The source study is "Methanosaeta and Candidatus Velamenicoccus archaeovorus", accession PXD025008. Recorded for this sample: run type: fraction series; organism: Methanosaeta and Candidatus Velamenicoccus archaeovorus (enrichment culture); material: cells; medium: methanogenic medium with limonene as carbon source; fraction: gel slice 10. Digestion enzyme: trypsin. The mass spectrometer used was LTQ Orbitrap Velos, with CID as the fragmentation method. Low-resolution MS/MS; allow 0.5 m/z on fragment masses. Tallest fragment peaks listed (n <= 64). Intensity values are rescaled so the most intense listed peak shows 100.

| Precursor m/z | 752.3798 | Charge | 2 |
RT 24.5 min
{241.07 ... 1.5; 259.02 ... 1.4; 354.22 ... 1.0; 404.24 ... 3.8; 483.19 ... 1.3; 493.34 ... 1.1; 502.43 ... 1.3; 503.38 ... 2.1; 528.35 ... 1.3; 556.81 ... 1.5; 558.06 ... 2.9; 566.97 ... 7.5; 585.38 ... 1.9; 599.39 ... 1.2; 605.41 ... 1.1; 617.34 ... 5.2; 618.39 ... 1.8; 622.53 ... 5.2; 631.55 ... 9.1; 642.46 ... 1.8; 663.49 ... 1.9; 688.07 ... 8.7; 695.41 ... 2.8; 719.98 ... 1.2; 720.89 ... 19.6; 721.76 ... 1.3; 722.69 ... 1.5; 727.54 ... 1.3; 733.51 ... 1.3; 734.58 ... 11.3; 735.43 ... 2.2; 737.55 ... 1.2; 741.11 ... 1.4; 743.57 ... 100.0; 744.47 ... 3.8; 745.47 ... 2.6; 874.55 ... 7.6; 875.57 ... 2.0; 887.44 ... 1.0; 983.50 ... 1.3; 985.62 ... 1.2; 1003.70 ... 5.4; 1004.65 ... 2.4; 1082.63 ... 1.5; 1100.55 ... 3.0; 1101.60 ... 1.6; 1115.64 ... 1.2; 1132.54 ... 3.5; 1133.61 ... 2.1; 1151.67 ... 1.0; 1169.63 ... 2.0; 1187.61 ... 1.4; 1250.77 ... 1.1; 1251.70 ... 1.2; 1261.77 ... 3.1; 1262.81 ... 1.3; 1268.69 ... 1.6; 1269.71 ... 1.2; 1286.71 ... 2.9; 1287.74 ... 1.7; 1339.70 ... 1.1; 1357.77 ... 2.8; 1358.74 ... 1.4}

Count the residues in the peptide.
The peptide has 13 residues.

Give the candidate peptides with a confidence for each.
ELEEEEKNVSVAK
Probability: 99%

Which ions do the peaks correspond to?
404.24,y4+
503.38,y5+
558.06,y10-H2O++
566.97,y10++
617.34,y6+
618.39,y6+ M+1
622.53,y11-H2O++
631.55,y11++
688.07,y12++
743.57,precursor-H2O++
874.55,y8+
875.57,y8+ M+1
1003.70,y9+
1004.65,y9+ M+1
1100.55,b9+
1101.60,b9+ M+1
1132.54,y10+
1133.61,y10+ M+1
1261.77,y11+
1262.81,y11+ M+1
1286.71,b11+
1287.74,b11+ M+1